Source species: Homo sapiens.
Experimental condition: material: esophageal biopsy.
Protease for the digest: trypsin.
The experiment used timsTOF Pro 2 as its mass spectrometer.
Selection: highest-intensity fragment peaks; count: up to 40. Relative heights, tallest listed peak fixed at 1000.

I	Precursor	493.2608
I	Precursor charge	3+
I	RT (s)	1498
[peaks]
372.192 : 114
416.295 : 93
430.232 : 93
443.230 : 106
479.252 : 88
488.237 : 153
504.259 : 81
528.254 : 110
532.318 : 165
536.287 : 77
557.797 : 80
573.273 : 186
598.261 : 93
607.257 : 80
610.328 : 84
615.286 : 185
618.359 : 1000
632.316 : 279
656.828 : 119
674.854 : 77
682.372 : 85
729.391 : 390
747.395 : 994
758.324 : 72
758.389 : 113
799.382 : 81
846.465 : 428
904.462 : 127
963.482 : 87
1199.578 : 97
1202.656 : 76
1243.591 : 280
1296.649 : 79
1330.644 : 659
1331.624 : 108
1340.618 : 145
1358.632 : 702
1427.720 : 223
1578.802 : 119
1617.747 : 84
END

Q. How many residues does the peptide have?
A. Number of residues: 12.

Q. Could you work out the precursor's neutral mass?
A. The m/z less the proton mass (1.00728), all multiplied by 3, is 1476.761 Da.

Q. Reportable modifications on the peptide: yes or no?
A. No modifications to list.

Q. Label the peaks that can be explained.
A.
mz,ion
416.295,y3
618.359,y5
747.395,y6
846.465,y7
682.372,y11++
504.259,b4
632.316,b5
729.391,y6-H2O
479.252,y8-NH3++
615.286,b5-NH3

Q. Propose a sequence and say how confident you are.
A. {"NKFNQVESDKLR": 0.99}

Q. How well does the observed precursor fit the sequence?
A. That is an error of -5.4 ppm, since the calculated m/z is 493.2634.